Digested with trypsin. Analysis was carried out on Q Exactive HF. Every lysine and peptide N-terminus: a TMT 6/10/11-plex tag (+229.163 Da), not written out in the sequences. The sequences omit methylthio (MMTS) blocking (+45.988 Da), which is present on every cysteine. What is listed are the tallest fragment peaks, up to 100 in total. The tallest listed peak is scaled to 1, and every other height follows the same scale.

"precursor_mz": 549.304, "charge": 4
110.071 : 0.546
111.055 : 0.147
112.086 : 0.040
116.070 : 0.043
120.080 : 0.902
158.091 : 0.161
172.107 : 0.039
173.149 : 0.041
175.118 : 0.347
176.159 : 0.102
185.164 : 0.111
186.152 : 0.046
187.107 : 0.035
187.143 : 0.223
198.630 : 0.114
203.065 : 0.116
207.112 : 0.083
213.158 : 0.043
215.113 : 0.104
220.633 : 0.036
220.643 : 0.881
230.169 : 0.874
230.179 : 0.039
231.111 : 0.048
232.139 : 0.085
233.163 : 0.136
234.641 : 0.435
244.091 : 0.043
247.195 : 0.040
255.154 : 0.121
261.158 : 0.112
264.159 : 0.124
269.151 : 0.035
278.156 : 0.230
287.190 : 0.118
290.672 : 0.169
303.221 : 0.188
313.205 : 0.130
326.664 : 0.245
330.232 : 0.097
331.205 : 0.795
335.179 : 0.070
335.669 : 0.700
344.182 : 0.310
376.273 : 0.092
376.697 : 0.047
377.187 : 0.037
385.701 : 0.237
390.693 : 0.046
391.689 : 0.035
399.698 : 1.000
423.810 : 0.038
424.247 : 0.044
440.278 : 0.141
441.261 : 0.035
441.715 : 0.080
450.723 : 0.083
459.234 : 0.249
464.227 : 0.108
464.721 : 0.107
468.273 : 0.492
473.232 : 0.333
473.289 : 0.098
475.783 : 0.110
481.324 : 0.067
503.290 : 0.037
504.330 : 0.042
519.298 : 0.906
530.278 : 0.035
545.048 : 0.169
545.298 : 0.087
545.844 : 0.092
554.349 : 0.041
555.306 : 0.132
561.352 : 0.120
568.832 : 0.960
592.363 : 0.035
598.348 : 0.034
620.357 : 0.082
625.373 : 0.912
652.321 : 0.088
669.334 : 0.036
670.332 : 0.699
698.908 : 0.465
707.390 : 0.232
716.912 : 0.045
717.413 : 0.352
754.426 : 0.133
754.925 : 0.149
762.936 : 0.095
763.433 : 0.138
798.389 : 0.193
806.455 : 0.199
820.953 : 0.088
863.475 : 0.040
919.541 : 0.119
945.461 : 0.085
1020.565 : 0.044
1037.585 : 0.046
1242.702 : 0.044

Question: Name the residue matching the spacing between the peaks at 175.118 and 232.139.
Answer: The residue matching the gap of 57.021 is glycine (G), residue mass 57.021.

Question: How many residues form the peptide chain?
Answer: It has 15 residues.

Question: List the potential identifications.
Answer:
* THSDQFLVSFKDVGR - 99%

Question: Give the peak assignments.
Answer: Imm-H (110.071), Imm-R-NH3 (112.086), Imm-F (120.080), y1-NH3 (158.091), y1 (175.118), LV-CO internal (185.164), VS internal (187.107), SD internal (203.065), LV internal (213.158), y2-NH3 (215.113), intact tag (230.169), y2 (232.139), FL-CO internal (233.163), b2++ (234.641), DQ internal (244.091), FL internal (261.158), b3-H2O++ (269.151), b3++ (278.156), a1 (303.221), b4-H2O++ (326.664), y3 (331.205), b4++ (335.669), b5-H2O++ (390.693), b5++ (399.698), a2 (440.278), b6-H2O++ (464.227), b6-NH3++ (464.721), b2 (468.273), b6++ (473.232), KD internal (473.289), y6++ (475.783), y7++ (519.298), p-NH3++++ (545.048), p-NH3++++ 13C (545.298), b3 (555.306), y8++ (568.832), SFK internal (592.363), FKD internal (620.357), y9++ (625.373), b4-H2O (652.321), b4 (670.332), y10++ (698.908), SFKD internal (707.390), y11-NH3++ (754.426), y11-NH3++ 13C (754.925), y11++ (762.936), y11++ 13C (763.433), b5 (798.389), b6 (945.461), y7-NH3 (1020.565), y7 (1037.585)

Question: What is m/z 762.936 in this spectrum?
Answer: For m/z 762.936, the assignment is y11++: the last 11 residues (QFLVSFKDVGR), charge 2+.

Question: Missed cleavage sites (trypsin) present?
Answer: The peptide has 1, after K11.